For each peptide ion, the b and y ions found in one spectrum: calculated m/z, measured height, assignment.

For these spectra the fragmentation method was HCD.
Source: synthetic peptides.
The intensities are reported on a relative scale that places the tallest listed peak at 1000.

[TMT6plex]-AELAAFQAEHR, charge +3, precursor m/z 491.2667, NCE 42
m/z=156.593, I=70 y(2)^2
m/z=175.119, I=890 y(1)
m/z=256.632, I=30 y(4)^2
m/z=301.207, I=220 b(1)
m/z=312.178, I=720 y(2)
m/z=394.196, I=10 y(6)^2
m/z=430.250, I=1000 b(2)
m/z=441.220, I=110 y(3)
m/z=512.258, I=370 y(4)
m/z=543.334, I=780 b(3)
m/z=614.371, I=830 b(4)
m/z=640.316, I=210 y(5)
m/z=685.408, I=390 b(5)
m/z=787.385, I=90 y(6)
m/z=832.477, I=30 b(6)
m/z=858.422, I=40 y(7)

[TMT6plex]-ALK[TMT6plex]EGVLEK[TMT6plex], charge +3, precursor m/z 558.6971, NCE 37
m/z=301.207, I=420 b(1)
m/z=376.276, I=1000 y(1)
m/z=386.278, I=180 b(3)^2
m/z=414.291, I=230 b(2)
m/z=450.800, I=430 b(4)^2
m/z=479.310, I=530 b(5)^2
m/z=505.318, I=510 y(2)
m/z=528.845, I=590 b(6)^2
m/z=585.387, I=400 b(7)^2
m/z=618.402, I=580 y(3)
m/z=630.900, I=200 y(7)^2
m/z=649.908, I=400 b(8)^2
m/z=687.442, I=430 y(8)^2
m/z=717.471, I=110 y(4)
m/z=774.492, I=570 y(5)
m/z=903.535, I=310 y(6)
m/z=1056.682, I=140 b(6)

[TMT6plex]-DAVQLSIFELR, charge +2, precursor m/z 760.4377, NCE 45
m/z=175.119, I=940 y(1)
m/z=288.203, I=770 y(2)
m/z=339.203, I=20 y(5)^2
m/z=345.197, I=960 b(1)
m/z=416.234, I=870 b(2)
m/z=417.246, I=120 y(3)
m/z=515.303, I=830 b(3)
m/z=564.314, I=80 y(4)
m/z=643.361, I=1000 b(4)
m/z=677.398, I=40 y(5)
m/z=756.445, I=330 b(5)
m/z=764.430, I=100 y(6)
m/z=843.477, I=410 b(6)
m/z=877.514, I=100 y(7)
m/z=956.561, I=40 b(7)
m/z=1005.573, I=90 y(8)
m/z=1103.630, I=10 b(8)
m/z=1104.641, I=60 y(9)
m/z=1175.678, I=250 y(10)
m/z=1345.756, I=30 b(10)

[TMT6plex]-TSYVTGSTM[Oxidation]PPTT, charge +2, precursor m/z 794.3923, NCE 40
m/z=120.066, I=40 y(1)
m/z=221.113, I=170 y(2)
m/z=318.166, I=580 y(3)
m/z=331.218, I=80 b(1)
m/z=415.219, I=1000 y(4)
m/z=418.250, I=180 b(2)
m/z=581.313, I=530 b(3)
m/z=680.382, I=580 b(4)
m/z=781.429, I=230 b(5)
m/z=838.451, I=240 b(6)
m/z=925.483, I=300 b(7)
m/z=1026.531, I=220 b(8)

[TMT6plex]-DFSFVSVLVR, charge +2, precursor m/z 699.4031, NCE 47
m/z=175.119, I=1000 y(1)
m/z=274.187, I=140 y(2)
m/z=345.197, I=610 b(1)
m/z=387.271, I=90 y(3)
m/z=486.340, I=50 y(4)
m/z=492.266, I=250 b(2)
m/z=573.372, I=90 y(5)
m/z=579.298, I=610 b(3)
m/z=672.440, I=80 y(6)
m/z=726.366, I=740 b(4)
m/z=819.509, I=60 y(7)
m/z=825.434, I=380 b(5)
m/z=906.541, I=80 y(8)
m/z=912.466, I=430 b(6)
m/z=1011.535, I=50 b(7)
m/z=1053.609, I=200 y(9)

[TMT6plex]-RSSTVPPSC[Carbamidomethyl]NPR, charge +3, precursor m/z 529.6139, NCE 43
m/z=175.119, I=940 y(1)
m/z=193.639, I=70 b(1)^2
m/z=237.155, I=30 b(2)^2
m/z=272.172, I=300 y(2)
m/z=280.671, I=80 b(3)^2
m/z=331.195, I=240 b(4)^2
m/z=365.669, I=160 y(6)^2
m/z=380.729, I=100 b(5)^2
m/z=386.215, I=80 y(3)
m/z=386.271, I=80 b(1)
m/z=414.195, I=80 y(7)^2
m/z=429.256, I=160 b(6)^2
m/z=546.245, I=150 y(4)
m/z=560.335, I=90 b(3)
m/z=633.277, I=380 y(5)
m/z=661.383, I=350 b(4)
m/z=730.330, I=1000 y(6)
m/z=760.451, I=160 b(5)
m/z=827.383, I=510 y(7)

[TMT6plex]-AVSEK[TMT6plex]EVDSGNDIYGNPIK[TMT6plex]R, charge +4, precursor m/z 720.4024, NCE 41
m/z=175.119, I=420 y(1)
m/z=248.176, I=430 y(4)^3
m/z=266.692, I=10 y(2)^2
m/z=301.207, I=350 b(1)
m/z=371.760, I=170 y(4)^2
m/z=400.276, I=200 b(2)
m/z=428.782, I=40 y(5)^2
m/z=457.293, I=60 y(6)^2
m/z=487.308, I=270 b(3)
m/z=532.377, I=40 y(2)
m/z=538.824, I=130 y(7)^2
m/z=551.829, I=370 b(6)^2
m/z=595.366, I=450 y(8)^2
m/z=601.363, I=180 b(7)^2
m/z=616.350, I=170 b(4)
m/z=645.461, I=10 y(3)
m/z=652.880, I=30 y(9)^2
m/z=658.877, I=660 b(8)^2
m/z=702.393, I=100 b(9)^2
m/z=709.901, I=20 y(10)^2
m/z=730.904, I=100 b(10)^2
m/z=738.412, I=60 y(11)^2
m/z=742.514, I=180 y(4)
m/z=755.086, I=30 y(16)^3
m/z=781.928, I=270 y(12)^2
m/z=787.925, I=140 b(11)^2
m/z=827.111, I=50 y(18)^3
m/z=845.438, I=1000 b(12)^2
m/z=856.557, I=50 y(5)
m/z=860.134, I=70 y(19)^3
m/z=888.976, I=40 y(14)^2
m/z=901.980, I=80 b(13)^2
m/z=902.164, I=90 b(19)^3
m/z=913.578, I=220 y(6)
m/z=983.512, I=30 b(14)^2
m/z=1012.023, I=30 b(15)^2
m/z=1069.044, I=30 b(16)^2
m/z=1076.641, I=210 y(7)
m/z=1189.725, I=70 y(8)
m/z=1304.752, I=30 y(9)
m/z=1562.849, I=50 y(12)
m/z=1677.876, I=30 y(13)

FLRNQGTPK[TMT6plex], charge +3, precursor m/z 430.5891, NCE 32
m/z=237.168, I=310 y(2)^2
m/z=261.160, I=10 b(2)
m/z=358.696, I=20 b(6)^2
m/z=376.276, I=340 y(1)
m/z=417.261, I=40 b(3)
m/z=473.328, I=1000 y(2)
m/z=515.304, I=30 y(7)^2
m/z=531.304, I=50 b(4)
m/z=571.846, I=30 y(8)^2
m/z=574.376, I=20 y(3)
m/z=659.362, I=40 b(5)
m/z=716.384, I=110 b(6)
m/z=817.432, I=50 b(7)